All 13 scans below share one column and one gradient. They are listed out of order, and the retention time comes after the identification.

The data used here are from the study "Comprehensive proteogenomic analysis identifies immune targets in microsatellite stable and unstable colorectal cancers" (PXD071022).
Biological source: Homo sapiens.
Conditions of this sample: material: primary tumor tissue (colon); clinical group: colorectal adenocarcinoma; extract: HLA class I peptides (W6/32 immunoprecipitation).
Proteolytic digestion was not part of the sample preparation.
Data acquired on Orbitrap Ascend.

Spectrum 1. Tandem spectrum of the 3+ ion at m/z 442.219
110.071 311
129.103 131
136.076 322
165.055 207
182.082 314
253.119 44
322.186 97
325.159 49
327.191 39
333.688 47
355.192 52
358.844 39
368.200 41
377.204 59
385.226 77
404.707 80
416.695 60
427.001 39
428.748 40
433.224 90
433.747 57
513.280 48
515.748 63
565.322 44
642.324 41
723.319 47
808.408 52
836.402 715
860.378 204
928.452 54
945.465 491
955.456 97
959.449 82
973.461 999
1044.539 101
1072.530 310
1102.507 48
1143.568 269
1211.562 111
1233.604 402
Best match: IQRDEGHHVAY
Match probability: 99%
Close rivals: nothing close
Fragment annotation: 973.46 [b8]; 836.40 [b7]; 945.47 [a8]; 136.08 [imm Y]; 182.08 [y1]; 110.07 [imm H]; 1072.53 [b9]; 1143.57 [b10]; 1211.56 [y10]; 1044.54 [a9]; 955.46 [b8-H2O]; 808.41 [a7]; 513.28 [b4]; 253.12 [y2]; 642.32 [b5]
Retention time: 22.0 min

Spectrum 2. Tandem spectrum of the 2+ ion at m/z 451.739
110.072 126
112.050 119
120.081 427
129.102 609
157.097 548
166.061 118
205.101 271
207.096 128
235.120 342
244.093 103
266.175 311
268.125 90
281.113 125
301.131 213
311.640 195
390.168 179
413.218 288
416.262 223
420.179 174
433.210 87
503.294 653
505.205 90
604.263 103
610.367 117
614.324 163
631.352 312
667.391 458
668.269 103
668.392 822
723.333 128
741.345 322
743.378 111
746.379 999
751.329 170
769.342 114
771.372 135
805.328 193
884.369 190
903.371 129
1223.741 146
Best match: GVDQSGRAL
Match probability: 99%
Close rivals: nothing close
Fragment annotation: 746.38 [y7]; 503.29 [y5]; 129.10 [a2]; 157.10 [b2]; 631.35 [y6]; 416.26 [y4]; 614.32 [y6-NH3]; 771.37 [b8]; 743.38 [a8]
Retention time: 26.8 min

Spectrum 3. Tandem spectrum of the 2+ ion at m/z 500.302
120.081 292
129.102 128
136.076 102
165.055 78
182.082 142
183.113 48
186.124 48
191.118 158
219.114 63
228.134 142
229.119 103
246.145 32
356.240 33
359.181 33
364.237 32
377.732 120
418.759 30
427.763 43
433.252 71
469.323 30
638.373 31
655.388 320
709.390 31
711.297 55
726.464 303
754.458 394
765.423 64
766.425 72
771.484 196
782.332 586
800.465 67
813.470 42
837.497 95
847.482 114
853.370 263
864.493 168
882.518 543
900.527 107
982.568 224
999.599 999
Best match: AKRIGEVQV
Match probability: 99%
Close rivals: nothing close
Fragment annotation: 999.60 [p]; 882.52 [b8]; 754.46 [b7]; 655.39 [b6]; 726.46 [a7]; 228.13 [y2-H2O]; 377.73 [b7 2+]; 229.12 [y2-NH3]; 433.25 [b8-NH3 2+]; 800.47 [y7]; 183.11 [b2-NH3]; 356.24 [b3]; 246.15 [y2]; 469.32 [b4]
Retention time: 36.7 min

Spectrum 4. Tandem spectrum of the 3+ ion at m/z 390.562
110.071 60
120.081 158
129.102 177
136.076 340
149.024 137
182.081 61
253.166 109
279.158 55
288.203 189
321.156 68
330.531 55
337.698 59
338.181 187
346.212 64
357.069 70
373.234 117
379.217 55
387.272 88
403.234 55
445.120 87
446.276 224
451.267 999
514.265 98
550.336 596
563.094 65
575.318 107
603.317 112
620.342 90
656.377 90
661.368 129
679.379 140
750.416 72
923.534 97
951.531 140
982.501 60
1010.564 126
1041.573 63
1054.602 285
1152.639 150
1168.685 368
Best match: KKYAEVLRY
Match probability: 99%
Close rivals: nothing close
Fragment annotation: 451.27 [y3]; 550.34 [y4]; 136.08 [imm Y]; 338.18 [y2]; 129.10 [b2 2+]; 679.38 [y5]; 661.37 [y5-H2O]; 603.32 [b5-NH3]; 620.34 [b5]; 750.42 [y6]; 321.16 [y2-NH3]; 1041.57 [y8]; 182.08 [y1]; 403.23 [b3-NH3]
Retention time: 42.4 min

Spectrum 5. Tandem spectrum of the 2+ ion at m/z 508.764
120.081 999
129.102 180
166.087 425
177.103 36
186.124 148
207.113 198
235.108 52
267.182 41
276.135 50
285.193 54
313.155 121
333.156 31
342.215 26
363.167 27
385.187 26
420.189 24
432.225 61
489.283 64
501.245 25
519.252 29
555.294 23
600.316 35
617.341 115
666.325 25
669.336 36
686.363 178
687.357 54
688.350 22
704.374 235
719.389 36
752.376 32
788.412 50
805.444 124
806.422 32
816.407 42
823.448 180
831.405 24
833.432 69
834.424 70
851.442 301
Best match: GKVGFQSFF
Match probability: 99%
Close rivals: nothing close
Fragment annotation: 120.08 [imm F]; 166.09 [y1]; 851.44 [b8]; 704.37 [b7]; 207.11 [internal-SF-CO]; 823.45 [a8]; 686.36 [b7-H2O]; 186.12 [b2]; 313.16 [y2]; 617.34 [b6]; 834.42 [b8-NH3]; 833.43 [b8-H2O]; 489.28 [b5]; 432.23 [internal-VGFQ]; 285.19 [b3]; 235.11 [internal-SF]; 276.14 [internal-FQ]; 267.18 [b3-H2O]; 600.32 [b6-NH3]; 333.16 [internal-GFQ]; 363.17 [internal-FQS]; 342.22 [b4]; 831.41 [y7]; 420.19 [internal-GFQS]
Retention time: 99.0 min

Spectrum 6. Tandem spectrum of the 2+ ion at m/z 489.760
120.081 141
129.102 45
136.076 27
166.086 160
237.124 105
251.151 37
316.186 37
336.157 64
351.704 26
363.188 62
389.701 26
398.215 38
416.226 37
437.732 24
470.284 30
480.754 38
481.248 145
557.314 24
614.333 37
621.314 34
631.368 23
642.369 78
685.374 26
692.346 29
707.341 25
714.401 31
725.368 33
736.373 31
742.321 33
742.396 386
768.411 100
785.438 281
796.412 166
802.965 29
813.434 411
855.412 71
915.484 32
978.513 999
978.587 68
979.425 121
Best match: NKRASGQAF
Match probability: 99%
Close rivals: nothing close
Fragment annotation: 978.51 [p]; 813.43 [b8]; 742.40 [b7]; 785.44 [a8]; 796.41 [b8-NH3]; 166.09 [y1]; 481.25 [p-NH3 2+]; 120.08 [imm F]; 237.12 [y2]; 363.19 [b7-NH3 2+]; 480.75 [p-H2O 2+]; 398.22 [b8-H2O 2+]; 614.33 [b6]; 725.37 [b7-NH3]; 736.37 [y7]; 714.40 [a7]; 470.28 [b4]; 557.31 [b5]
Retention time: 14.9 min

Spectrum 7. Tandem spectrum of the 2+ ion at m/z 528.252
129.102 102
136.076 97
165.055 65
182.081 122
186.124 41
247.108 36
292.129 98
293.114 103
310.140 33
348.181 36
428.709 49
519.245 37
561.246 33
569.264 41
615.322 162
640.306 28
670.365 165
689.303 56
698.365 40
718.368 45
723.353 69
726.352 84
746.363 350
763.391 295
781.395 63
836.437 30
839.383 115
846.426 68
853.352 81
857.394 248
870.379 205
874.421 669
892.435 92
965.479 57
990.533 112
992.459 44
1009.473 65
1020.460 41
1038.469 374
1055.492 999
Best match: GKSRGEMQY
Match probability: 99%
Close rivals: nothing close
Fragment annotation: 1055.49 [p]; 874.42 [b8]; 746.36 [b7]; 857.39 [b8-NH3]; 870.38 [y7]; 615.32 [b6]; 182.08 [y1]; 293.11 [y2-NH3]; 292.13 [y2-H2O]; 136.08 [imm Y]; 853.35 [y7-NH3]; 846.43 [a8]; 428.71 [b8-H2O 2+]; 718.37 [a7]; 186.12 [b2]; 519.25 [p-H2O 2+]; 310.14 [y2]
Retention time: 20.6 min

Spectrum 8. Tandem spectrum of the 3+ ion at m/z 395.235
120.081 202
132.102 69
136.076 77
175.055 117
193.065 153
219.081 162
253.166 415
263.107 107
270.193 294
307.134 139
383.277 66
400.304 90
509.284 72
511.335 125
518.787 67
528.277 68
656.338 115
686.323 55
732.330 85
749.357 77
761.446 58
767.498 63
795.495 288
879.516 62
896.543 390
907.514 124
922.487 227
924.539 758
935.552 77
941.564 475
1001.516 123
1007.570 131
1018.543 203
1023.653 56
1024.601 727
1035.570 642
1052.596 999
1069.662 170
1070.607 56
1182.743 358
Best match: LRIQQREQL
Match probability: 99%
Close rivals: nothing close
Fragment annotation: 1052.60 [b8]; 924.54 [b7]; 1024.60 [a8]; 1035.57 [b8-NH3]; 253.17 [b2-NH3]; 896.54 [a7]; 270.19 [b2]; 795.50 [b6]; 511.34 [b4]; 907.51 [b7-NH3]; 656.34 [y5-NH3]; 132.10 [y1]; 528.28 [y4-NH3]; 383.28 [b3]; 767.50 [a6]; 1070.61 [y8]
Retention time: 41.2 min

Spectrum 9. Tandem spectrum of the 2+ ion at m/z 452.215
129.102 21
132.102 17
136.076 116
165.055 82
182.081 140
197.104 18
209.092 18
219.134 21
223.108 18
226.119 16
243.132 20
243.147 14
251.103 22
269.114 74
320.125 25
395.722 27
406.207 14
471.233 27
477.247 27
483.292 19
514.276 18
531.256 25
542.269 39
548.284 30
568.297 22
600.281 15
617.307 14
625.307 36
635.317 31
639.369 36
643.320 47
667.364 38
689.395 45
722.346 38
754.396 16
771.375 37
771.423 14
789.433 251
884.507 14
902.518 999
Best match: NKYAASSY
Match probability: 99%
Close rivals: nothing close
Fragment annotation: 182.08 [y1]; 136.08 [imm Y]; 269.11 [y2]; 722.35 [b7]; 771.38 [y7-H2O]; 635.32 [b6]; 548.28 [b5]; 477.25 [b4]; 531.26 [b5-NH3]; 251.10 [y2-H2O]; 226.12 [b2-NH3]; 406.21 [b3]; 617.31 [b6-H2O]; 243.15 [b2]
Retention time: 25.7 min

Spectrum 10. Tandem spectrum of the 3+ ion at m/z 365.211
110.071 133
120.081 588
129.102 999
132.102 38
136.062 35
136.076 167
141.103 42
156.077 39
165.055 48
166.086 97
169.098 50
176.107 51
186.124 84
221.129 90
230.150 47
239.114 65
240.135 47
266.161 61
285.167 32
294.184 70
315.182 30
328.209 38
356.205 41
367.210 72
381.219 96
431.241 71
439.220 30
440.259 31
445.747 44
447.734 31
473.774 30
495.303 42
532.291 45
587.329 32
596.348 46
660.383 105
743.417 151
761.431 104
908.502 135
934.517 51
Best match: GKFTKTHKF
Match probability: 99%
Close rivals: nothing close
Fragment annotation: 120.08 [imm F]; 743.42 [y6-H2O]; 908.50 [y7]; 110.07 [imm H]; 660.38 [y5]; 761.43 [y6]; 166.09 [y1]; 381.22 [y6 2+]; 186.12 [b2]; 367.21 [internal-KTH]; 431.24 [y3]; 294.18 [y2]; 239.11 [internal-TH]; 266.16 [internal-HK]; 169.10 [b2-NH3]; 230.15 [internal-TK]; 532.29 [y4]; 445.75 [y7-H2O 2+]; 495.30 [internal-KTHK]; 315.18 [b3-H2O]
Retention time: 16.0 min

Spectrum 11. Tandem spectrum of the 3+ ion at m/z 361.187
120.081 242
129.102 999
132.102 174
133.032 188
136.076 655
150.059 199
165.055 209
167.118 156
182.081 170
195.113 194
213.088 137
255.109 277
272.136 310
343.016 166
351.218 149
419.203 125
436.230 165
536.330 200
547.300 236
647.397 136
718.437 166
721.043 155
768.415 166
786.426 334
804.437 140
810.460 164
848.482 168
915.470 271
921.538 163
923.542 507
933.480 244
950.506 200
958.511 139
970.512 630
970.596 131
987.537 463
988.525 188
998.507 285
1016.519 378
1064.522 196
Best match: DRFKKEQM
Match probability: 99%
Close rivals: nothing close
Fragment annotation: 786.43 [b6-H2O]; 272.14 [b2]; 255.11 [b2-NH3]; 915.47 [b7-NH3]; 120.08 [imm F]; 547.30 [b4]; 150.06 [y1]; 804.44 [b6]; 419.20 [b3]
Retention time: 18.5 min

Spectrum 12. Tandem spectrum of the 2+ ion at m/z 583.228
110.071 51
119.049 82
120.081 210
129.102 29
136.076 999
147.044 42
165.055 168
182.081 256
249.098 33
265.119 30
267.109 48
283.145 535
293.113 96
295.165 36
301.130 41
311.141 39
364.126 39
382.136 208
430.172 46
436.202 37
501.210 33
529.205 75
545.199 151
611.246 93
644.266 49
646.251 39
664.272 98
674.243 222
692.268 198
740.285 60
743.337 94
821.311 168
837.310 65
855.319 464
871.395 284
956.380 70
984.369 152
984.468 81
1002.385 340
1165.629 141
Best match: YFDEHYEY
Match probability: 99%
Close rivals: nothing close
Fragment annotation: 136.08 [imm Y]; 283.15 [a2]; 855.32 [b6]; 1002.39 [y7]; 182.08 [y1]; 120.08 [imm F]; 382.14 [internal-DEH]; 692.27 [b5]; 984.37 [b7]; 545.20 [internal-DEHY]; 664.27 [a5]; 293.11 [y2-H2O]; 611.25 [y4]; 529.21 [internal-FDEH]; 956.38 [a7]; 837.31 [b6-H2O]; 740.29 [y5]; 110.07 [imm H]; 267.11 [internal-EH]; 430.17 [internal-EHY]; 301.13 [internal-HY]; 311.14 [b2]; 364.13 [internal-DEH-H2O]; 249.10 [internal-EH-H2O]
Retention time: 64.0 min

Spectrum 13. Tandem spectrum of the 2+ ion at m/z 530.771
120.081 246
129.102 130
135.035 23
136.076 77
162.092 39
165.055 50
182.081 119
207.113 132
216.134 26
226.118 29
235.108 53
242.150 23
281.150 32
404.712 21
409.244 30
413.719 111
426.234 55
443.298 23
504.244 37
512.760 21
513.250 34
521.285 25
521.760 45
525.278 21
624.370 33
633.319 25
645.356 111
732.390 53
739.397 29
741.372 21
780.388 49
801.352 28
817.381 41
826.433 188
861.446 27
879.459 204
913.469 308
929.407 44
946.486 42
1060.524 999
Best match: FSSDSKKVY
Match probability: 99%
Close rivals: nothing close
Fragment annotation: 913.47 [y8]; 120.08 [imm F]; 879.46 [b8]; 826.43 [y7]; 207.11 [a2]; 182.08 [y1]; 413.72 [y7 2+]; 136.08 [imm Y]; 235.11 [b2]; 780.39 [b7]; 521.76 [p-H2O 2+]; 624.37 [y5]; 281.15 [y2]; 409.24 [y3]; 739.40 [y6]; 861.45 [b8-H2O]; 216.13 [internal-SK]; 443.30 [internal-SKKV]; 404.71 [y7-H2O 2+]
Retention time: 25.9 min